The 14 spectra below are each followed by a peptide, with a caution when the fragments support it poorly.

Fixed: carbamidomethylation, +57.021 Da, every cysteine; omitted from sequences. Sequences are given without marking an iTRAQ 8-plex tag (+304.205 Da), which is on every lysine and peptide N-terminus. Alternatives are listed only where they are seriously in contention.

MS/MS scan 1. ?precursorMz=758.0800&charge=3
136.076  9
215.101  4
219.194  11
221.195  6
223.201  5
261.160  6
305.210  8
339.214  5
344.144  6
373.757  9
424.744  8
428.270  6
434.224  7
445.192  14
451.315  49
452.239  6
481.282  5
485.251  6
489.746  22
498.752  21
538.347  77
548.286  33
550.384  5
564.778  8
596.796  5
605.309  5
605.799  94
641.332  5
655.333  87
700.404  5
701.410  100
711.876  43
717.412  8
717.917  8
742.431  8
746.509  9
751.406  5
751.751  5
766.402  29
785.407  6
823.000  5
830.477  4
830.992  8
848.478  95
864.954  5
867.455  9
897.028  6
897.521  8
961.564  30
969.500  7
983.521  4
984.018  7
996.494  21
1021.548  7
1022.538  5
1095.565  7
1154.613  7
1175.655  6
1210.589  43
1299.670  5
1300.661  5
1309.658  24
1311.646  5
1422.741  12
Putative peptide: M(+15.99)QSVTQ(+0.98)VDVLFYSK selected as M+2
Confidence: 90%
Theoretical neutral mass: 2269.2125 Da
Protein: Proteasome activator PA28 C-terminal domain-containing protein (PTTT1_LOCUS15450, A0A8J9X5A7)
Residues: 189-202
Fragment ions:
451.315 → y1
538.347 → y2
701.410 → y3
848.478 → y4
424.744 → y4 2+
961.564 → y5
481.282 → y5 2+
1175.655 → y7
766.402 → b4
867.455 → b5
996.494 → b6
1095.565 → b7
1210.589 → b8
1309.658 → b9
1422.741 → b10
830.477 → y4-H2O
751.406 → parent-H2O 3+
215.101 → internal VD
261.160 → internal LF
344.144 → internal Q(+0.98)VD
445.192 → internal TQ(+0.98)VD
136.076 → Imm-Y
305.210 → whole tag

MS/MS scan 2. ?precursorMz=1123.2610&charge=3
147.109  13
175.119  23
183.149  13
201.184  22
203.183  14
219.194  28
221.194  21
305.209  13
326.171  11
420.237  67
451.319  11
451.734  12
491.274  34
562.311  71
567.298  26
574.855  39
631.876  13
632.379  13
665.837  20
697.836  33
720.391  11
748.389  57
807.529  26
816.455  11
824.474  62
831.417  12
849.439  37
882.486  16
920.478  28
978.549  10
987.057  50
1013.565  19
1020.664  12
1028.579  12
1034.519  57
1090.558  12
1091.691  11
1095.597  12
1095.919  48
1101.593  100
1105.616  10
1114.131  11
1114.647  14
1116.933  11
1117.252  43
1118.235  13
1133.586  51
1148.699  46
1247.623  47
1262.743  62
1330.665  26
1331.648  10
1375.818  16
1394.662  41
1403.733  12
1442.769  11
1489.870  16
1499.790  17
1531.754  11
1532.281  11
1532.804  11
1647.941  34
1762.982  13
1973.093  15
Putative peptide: DAAWTANVNM(+15.99)PIDGTNINGANVSIKR selected as M+1
Confidence: 99%
Theoretical neutral mass: 3365.7611 Da
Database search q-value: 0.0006
Fragment ions:
175.119 → y1
807.529 → y4
1091.691 → y7
1148.699 → y8
574.855 → y8 2+
1262.743 → y9
631.876 → y9 2+
1375.818 → y10
1489.870 → y11
1647.941 → y13
824.474 → y13 2+
1762.982 → y14
1973.093 → y16
987.057 → y16 2+
420.237 → b1
491.274 → b2
562.311 → b3
748.389 → b4
849.439 → b5
920.478 → b6
1034.519 → b7
1133.586 → b8
1247.623 → b9
1394.662 → b10
978.549 → y16-NH3 2+
831.417 → b5-H2O
1330.665 → b10-CH4SO
720.391 → a4
1101.593 → parent-CH4SO 3+
1116.933 → parent-H2O 3+
1117.252 → parent-NH3 3+
326.171 → internal PID
305.209 → whole tag
632.379 → y9 2+ isotope

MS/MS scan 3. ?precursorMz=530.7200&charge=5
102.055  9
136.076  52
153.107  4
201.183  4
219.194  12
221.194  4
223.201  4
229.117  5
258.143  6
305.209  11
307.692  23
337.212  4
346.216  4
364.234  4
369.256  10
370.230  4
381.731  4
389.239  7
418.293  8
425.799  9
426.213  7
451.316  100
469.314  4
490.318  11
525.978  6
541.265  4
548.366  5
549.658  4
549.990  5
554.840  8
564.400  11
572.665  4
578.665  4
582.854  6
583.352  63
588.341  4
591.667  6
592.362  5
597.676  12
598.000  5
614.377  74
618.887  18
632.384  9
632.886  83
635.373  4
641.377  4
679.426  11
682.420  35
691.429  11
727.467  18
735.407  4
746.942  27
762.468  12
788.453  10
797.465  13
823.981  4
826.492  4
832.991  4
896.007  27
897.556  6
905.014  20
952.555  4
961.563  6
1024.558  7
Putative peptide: KLEEGVVETASGLLYK selected as M+1
Confidence: 99%
Theoretical neutral mass: 2647.5564 Da
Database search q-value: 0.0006
Protein: peptidylprolyl isomerase (PTTT1_LOCUS2997, A0A8J9X2Q7)
Residues: 12-27
Fragment ions:
451.316 → y1
614.377 → y2
307.692 → y2 2+
727.467 → y3
364.234 → y3 2+
897.556 → y5
369.256 → b1 2+
425.799 → b2 2+
490.318 → b3 2+
554.840 → b4 2+
583.352 → b5 2+
632.886 → b6 2+
682.420 → b7 2+
746.942 → b8 2+
797.465 → b9 2+
832.991 → b10 2+
905.014 → b12 2+
788.453 → b9-H2O 2+
823.981 → b10-H2O 2+
896.007 → b12-H2O 2+
952.555 → b13-H2O 2+
229.117 → internal VE
258.143 → internal SGL
102.055 → Imm-E
136.076 → Imm-Y
305.209 → whole tag

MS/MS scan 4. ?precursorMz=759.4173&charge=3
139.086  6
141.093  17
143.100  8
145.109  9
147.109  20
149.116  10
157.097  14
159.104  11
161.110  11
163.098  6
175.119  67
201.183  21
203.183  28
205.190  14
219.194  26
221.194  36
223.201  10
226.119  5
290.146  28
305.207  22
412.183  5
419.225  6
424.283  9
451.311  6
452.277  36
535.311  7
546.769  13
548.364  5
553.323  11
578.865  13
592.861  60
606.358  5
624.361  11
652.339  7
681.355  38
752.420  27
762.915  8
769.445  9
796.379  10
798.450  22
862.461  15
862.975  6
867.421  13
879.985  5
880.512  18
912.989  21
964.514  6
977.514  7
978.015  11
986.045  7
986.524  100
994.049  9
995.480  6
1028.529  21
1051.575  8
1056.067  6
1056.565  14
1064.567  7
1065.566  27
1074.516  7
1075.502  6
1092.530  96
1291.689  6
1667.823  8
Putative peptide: none found

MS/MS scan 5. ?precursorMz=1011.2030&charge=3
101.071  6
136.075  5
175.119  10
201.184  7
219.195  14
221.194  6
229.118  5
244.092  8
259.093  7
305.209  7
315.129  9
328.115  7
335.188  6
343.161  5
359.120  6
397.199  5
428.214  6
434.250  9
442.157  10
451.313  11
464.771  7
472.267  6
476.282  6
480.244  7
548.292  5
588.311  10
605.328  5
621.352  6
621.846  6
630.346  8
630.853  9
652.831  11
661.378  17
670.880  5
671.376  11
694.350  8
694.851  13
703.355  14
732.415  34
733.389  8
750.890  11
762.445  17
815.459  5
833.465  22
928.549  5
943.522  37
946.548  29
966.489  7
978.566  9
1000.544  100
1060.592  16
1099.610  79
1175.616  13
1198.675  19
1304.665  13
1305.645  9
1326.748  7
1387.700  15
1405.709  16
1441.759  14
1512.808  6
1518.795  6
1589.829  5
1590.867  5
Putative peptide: ENLATINDETLADQVVGPLQESLTR selected as M+1
Confidence: 99%
Theoretical neutral mass: 3029.5824 Da
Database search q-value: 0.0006
Protein: indole-3-glycerol-phosphate synthase (PTTT1_LOCUS53522, A0A8J9X990)
Residues: 94-118
Fragment ions:
175.119 → y1
476.282 → y4
605.328 → y5
733.389 → y6
943.522 → y8
472.267 → y8 2+
1000.544 → y9
1099.610 → y10
1198.675 → y11
1326.748 → y12
1441.759 → y13
1512.808 → y14
434.250 → b1
548.292 → b2
661.378 → b3
732.415 → b4
833.465 → b5
946.548 → b6
1060.592 → b7
1175.616 → b8
1304.665 → b9
1405.709 → b10
1518.795 → b11
1589.829 → b12
815.459 → b5-H2O
928.549 → b6-H2O
1387.700 → b10-H2O
244.092 → internal DQ
315.129 → internal ADQ
343.161 → internal IND
359.120 → internal NDE
428.214 → internal LADQ
101.071 → Imm-Q

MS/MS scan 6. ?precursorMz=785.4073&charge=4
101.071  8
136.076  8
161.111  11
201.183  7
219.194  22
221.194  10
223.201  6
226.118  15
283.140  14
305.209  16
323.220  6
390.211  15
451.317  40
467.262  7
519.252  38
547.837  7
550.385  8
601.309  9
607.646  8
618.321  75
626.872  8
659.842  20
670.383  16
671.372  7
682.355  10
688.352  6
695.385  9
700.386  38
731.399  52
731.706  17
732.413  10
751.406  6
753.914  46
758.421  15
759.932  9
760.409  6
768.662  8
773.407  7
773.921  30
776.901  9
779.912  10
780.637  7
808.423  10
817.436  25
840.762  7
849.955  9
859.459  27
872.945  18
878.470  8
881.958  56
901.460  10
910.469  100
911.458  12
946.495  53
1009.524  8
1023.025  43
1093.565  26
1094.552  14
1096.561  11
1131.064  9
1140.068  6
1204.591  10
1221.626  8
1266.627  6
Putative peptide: KLEDTGM(+15.99)FSEGPQFSQIVETNR selected as M+1
Confidence: 99%
Theoretical neutral mass: 3136.5960 Da
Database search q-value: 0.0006
Protein: PDEase domain-containing protein (PHATRDRAFT_bd1656, B7S419)
Residues: 540-561
Fragment ions:
390.211 → y3
519.252 → y4
618.321 → y5
731.399 → y6
859.459 → y7
946.495 → y8
1093.565 → y9
1221.626 → y10
659.842 → y11 2+
688.352 → y12 2+
547.837 → b4 2+
626.872 → b6 2+
700.386 → b7 2+
773.921 → b8 2+
817.436 → b9 2+
881.958 → b10 2+
910.469 → b11 2+
1023.025 → b13 2+
1096.561 → b14 2+
1140.068 → b15 2+
1204.591 → y10-NH3
808.423 → b9-H2O 2+
872.945 → b10-H2O 2+
901.460 → b11-H2O 2+
1131.064 → b15-H2O 2+
226.118 → internal PQ
283.140 → internal GPQ
101.071 → Imm-Q

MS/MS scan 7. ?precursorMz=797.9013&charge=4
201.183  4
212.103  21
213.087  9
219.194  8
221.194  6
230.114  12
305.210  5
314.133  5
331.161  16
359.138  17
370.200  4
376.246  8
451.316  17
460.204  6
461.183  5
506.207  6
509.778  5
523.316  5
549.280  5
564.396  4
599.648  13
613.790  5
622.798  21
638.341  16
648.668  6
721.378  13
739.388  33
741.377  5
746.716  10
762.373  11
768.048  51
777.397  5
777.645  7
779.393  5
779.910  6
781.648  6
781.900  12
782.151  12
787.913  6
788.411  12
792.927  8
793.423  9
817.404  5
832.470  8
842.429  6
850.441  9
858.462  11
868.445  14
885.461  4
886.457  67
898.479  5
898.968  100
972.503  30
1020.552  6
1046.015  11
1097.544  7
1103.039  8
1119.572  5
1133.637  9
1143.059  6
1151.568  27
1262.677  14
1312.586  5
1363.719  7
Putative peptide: AFDTFPNM(+15.99)FPDEQYLRDSEIK selected as M+1
Confidence: 99%
Theoretical neutral mass: 3186.5793 Da
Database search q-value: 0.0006
Protein: Uncharacterized protein (PTTT1_LOCUS40178, A0A8J9TA90)
Residues: 53-73
Fragment ions:
451.316 → y1
564.396 → y2
792.927 → y10 2+
850.441 → y11 2+
898.968 → y12 2+
599.648 → y12 3+
972.503 → y13 2+
648.668 → y13 3+
1046.015 → y14 2+
1103.039 → y15 2+
1151.568 → y16 2+
768.048 → y16 3+
376.246 → b1
523.316 → b2
638.341 → b3
739.388 → b4
886.457 → b5
1097.544 → b7
1312.586 → b19 2+
1119.572 → y16-CH4SO 2+
1143.059 → y16-NH3 2+
721.378 → b4-H2O
868.445 → b5-H2O
858.462 → a5
781.648 → parent-CH4SO 4+
212.103 → internal PN
213.087 → internal PD
359.138 → internal PNM(+15.99)
506.207 → internal FPNM(+15.99)
305.210 → whole tag
781.900 → parent-CH4SO 4+ isotope
782.151 → parent-CH4SO 4+ 2nd isotope
793.423 → y10 2+ isotope

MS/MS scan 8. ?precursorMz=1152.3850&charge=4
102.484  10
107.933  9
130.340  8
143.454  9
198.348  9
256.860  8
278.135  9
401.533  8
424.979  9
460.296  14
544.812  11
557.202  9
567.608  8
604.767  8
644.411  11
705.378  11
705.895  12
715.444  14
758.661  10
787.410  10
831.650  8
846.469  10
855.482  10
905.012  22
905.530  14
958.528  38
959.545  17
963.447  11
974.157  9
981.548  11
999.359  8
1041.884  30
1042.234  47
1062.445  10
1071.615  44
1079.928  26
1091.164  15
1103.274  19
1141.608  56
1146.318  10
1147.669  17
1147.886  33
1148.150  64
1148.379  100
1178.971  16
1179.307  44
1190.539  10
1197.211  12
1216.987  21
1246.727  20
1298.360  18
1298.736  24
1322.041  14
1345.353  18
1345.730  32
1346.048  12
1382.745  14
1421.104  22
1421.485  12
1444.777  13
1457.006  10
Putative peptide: NKPFAEDVSLVQLANRTPGFSGADLANLLNEAAILATR selected as M+1
Confidence: 65%
Next best: NKPFAEDVSLVQLAN(+0.98)RTPGFSGADLANLLNEAAILATR, probability 15%; NKPFAEDVSLVQ(+0.98)LANRTPGFSGADLANLLNEAAILATR, probability 5%
Either deamidation, or the instrument picked a heavier isotope.
Protein: ATP-dependent zinc metalloprotease FtsH (ftsH, A0A6B9XNC3)
Residues: 365-402
Fragment ions for the leading candidate:
460.296 → y4
644.411 → y6
715.444 → y7
958.528 → y9
1071.615 → y10
1298.736 → y12
705.895 → b7 2+
855.482 → b10 2+
905.012 → b11 2+
1246.727 → b17 2+
1041.884 → b24 3+
1103.274 → b26 3+
1178.971 → b28 3+
1382.745 → b34 3+
846.469 → b10-H2O 2+
1147.886 → parent-NH3 4+
1179.307 → b28 3+ isotope

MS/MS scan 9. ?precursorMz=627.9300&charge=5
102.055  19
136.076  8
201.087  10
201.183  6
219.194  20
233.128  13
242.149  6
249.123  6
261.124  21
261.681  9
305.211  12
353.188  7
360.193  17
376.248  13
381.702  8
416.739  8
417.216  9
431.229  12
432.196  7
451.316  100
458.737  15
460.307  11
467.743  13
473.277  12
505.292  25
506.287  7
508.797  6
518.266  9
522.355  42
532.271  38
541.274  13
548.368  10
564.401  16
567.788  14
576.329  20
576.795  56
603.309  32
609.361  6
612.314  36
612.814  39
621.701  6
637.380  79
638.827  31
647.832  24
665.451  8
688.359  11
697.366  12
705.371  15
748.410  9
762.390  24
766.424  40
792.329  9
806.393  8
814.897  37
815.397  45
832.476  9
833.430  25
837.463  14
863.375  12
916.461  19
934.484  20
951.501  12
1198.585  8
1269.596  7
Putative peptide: AEAEGATFAAAVLPYVASCNAEDAK selected as M+1
Confidence: 99%
Theoretical neutral mass: 3133.5851 Da
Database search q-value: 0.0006
Protein: Iron starvation induced protein (ISIP2A, B7FYL2)
Residues: 404-428
Fragment ions:
451.316 → y1
522.355 → y2
261.681 → y2 2+
637.380 → y3
766.424 → y4
837.463 → y5
951.501 → y6
1269.596 → y9
814.897 → y12 2+
376.248 → b1
505.292 → b2
576.329 → b3
705.371 → b4
762.390 → b5
833.430 → b6
934.484 → b7
748.410 → y4-H2O
467.743 → y6-NH3 2+
806.393 → y12-NH3 2+
916.461 → b7-H2O
201.087 → internal EA
233.128 → internal PY-CO
242.149 → internal AAV
249.123 → internal TF
261.124 → internal PY
360.193 → internal PYV
431.229 → internal PYVA
473.277 → internal VLPY
102.055 → Imm-E
136.076 → Imm-Y
305.211 → whole tag
815.397 → y12 2+ isotope

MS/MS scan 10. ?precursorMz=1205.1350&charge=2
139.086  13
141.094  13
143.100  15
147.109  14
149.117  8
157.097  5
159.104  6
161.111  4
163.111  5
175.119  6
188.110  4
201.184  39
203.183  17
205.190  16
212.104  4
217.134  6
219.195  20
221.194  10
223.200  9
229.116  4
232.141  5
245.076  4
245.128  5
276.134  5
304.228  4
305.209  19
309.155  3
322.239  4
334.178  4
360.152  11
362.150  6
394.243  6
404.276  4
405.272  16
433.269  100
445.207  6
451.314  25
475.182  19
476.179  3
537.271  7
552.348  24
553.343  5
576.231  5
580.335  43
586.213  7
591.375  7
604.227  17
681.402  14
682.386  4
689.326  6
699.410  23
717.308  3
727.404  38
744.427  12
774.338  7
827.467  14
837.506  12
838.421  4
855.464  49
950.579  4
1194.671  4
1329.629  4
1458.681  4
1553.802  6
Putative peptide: QFFQPFDDELGVETK selected as M+1
Confidence: 99%
Theoretical neutral mass: 2407.2521 Da
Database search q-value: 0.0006
Protein: ATP phosphoribosyltransferase (PTTT1_LOCUS27230, A0A8J9TNZ4)
Residues: 133-147
Fragment ions:
451.314 → y1
681.402 → y3
837.506 → y5
950.579 → y6
1194.671 → y8
1553.802 → y11
433.269 → b1
580.335 → b2
727.404 → b3
855.464 → b4
1329.629 → b8
1458.681 → b9
405.272 → a1
552.348 → a2
699.410 → a3
827.467 → a4
157.097 → internal GV
217.134 → internal PF-CO
229.116 → internal VE
245.076 → internal DE
245.128 → internal PF
276.134 → internal FQ
360.152 → internal PFD
475.182 → internal PFDD
717.308 → internal PFDDEL
305.209 → whole tag

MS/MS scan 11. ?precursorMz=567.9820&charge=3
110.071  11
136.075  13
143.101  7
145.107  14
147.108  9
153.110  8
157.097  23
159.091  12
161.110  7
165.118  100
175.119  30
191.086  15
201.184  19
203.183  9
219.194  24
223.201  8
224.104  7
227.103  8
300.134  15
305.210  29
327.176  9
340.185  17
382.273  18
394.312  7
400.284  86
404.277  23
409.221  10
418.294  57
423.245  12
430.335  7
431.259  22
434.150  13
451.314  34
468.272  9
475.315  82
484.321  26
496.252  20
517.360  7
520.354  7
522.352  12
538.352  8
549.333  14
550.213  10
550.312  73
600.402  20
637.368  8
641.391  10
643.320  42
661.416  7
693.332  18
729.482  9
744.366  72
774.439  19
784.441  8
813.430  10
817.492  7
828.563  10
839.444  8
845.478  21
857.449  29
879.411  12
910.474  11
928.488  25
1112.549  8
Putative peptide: LGPW(+15.99)ALTFSFSR
Confidence: 60%
Next best: LGP(+15.99)WALTFSFSR, probability 15%
Too few site-determining ions to place the modification firmly.
Fragment ions for the leading candidate:
175.119 → y1
409.221 → y3
496.252 → y4
643.320 → y5
744.366 → y6
857.449 → y7
928.488 → y8
418.294 → b1
475.315 → b2
774.439 → b4
845.478 → b5
839.444 → y7-H2O
910.474 → y8-H2O
1112.549 → y9-H2O
159.091 → Imm-W
305.210 → whole tag

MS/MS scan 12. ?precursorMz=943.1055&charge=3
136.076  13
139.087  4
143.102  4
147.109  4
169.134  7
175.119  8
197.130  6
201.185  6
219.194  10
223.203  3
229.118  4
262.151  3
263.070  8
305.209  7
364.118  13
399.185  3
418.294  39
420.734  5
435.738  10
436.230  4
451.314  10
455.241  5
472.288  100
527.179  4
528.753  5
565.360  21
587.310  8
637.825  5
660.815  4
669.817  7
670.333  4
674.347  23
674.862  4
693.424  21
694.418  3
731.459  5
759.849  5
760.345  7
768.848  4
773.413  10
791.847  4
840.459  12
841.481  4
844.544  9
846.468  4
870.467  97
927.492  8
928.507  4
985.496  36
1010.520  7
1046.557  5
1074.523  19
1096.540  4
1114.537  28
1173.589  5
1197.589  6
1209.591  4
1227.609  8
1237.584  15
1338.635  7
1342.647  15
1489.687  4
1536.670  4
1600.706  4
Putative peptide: LFQM(+31.99)SMYTM(+15.99)DLEDPVSDPLSR
Confidence: 70%
Next best: LFQMSM(+31.99)YTM(+15.99)DLEDPVSDPLSR, probability 20%
Too few site-determining ions to place the modification firmly.
Protein: Uncharacterized protein (PHATRDRAFT_48338, B7G6S7)
Residues: 497-517
Fragment ions for the leading candidate:
175.119 → y1
262.151 → y2
472.288 → y4
587.310 → y5
674.347 → y6
773.413 → y7
870.467 → y8
435.738 → y8 2+
985.496 → y9
1114.537 → y10
1227.609 → y11
1342.647 → y12
1489.687 → y13
418.294 → b1
565.360 → b2
693.424 → b3
1074.523 → b6
1237.584 → b7
1338.635 → b8
1600.706 → b10
1209.591 → a7
169.134 → internal PV-CO
197.130 → internal PV
229.118 → internal DL
263.070 → internal M(+15.99)D
364.118 → internal TM(+15.99)D
399.185 → internal DPVS
527.179 → internal YTM(+15.99)D
136.076 → Imm-Y

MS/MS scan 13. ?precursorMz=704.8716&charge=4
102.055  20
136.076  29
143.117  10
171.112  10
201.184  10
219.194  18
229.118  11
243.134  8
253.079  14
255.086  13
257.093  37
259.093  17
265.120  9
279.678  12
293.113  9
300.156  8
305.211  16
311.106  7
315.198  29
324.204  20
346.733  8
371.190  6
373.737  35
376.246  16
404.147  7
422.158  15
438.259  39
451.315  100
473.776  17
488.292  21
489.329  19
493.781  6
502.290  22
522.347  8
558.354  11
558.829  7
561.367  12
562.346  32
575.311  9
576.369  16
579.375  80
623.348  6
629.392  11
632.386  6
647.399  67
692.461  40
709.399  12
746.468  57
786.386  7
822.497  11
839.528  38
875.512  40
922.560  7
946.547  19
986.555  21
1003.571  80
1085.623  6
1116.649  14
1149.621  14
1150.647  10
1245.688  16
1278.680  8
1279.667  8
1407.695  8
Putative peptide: ALSAVEAGIEYEEYM(+15.99)FLQK selected as M+1
Confidence: 99%
Theoretical neutral mass: 2814.4611 Da
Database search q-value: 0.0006
Protein: Transmembrane protein (PTTT1_LOCUS52341, A0A8J9SJJ0)
Residues: 134-152
Fragment ions:
451.315 → y1
579.375 → y2
692.461 → y3
346.733 → y3 2+
839.528 → y4
986.555 → y5
493.781 → y5 2+
1149.621 → y6
575.311 → y6 2+
1278.680 → y7
1407.695 → y8
376.246 → b1
489.329 → b2
576.369 → b3
647.399 → b4
746.468 → b5
875.512 → b6
946.547 → b7
1003.571 → b8
1116.649 → b9
1245.688 → b10
561.367 → y2-H2O
562.346 → y2-NH3
822.497 → y4-NH3
922.560 → y5-CH4SO
1085.623 → y6-CH4SO
558.354 → b3-H2O
629.392 → b4-H2O
143.117 → internal AV-CO
171.112 → internal AV
229.118 → internal VE
243.134 → internal IE
259.093 → internal EE
293.113 → internal EY
300.156 → internal AVE
311.106 → internal YM(+15.99)
371.190 → internal AVEA
102.055 → Imm-E
136.076 → Imm-Y
305.211 → whole tag

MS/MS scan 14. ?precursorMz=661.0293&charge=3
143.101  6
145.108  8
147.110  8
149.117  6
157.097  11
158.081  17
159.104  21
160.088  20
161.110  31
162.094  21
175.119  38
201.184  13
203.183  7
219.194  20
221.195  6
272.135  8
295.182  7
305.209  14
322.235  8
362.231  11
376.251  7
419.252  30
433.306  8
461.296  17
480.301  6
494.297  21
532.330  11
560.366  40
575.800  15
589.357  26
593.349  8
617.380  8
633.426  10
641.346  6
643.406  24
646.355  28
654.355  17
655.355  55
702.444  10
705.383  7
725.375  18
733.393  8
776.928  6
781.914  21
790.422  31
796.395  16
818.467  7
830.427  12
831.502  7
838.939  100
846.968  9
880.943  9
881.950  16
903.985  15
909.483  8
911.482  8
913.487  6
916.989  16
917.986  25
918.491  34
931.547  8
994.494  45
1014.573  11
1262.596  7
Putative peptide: unassigned

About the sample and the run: Sample from Phaeodactylum tricornutum. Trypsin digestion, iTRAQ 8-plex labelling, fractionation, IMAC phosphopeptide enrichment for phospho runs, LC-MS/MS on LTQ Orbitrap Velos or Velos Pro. Proteins were cut into peptides with trypsin. These spectra were measured on LTQ Orbitrap Velos.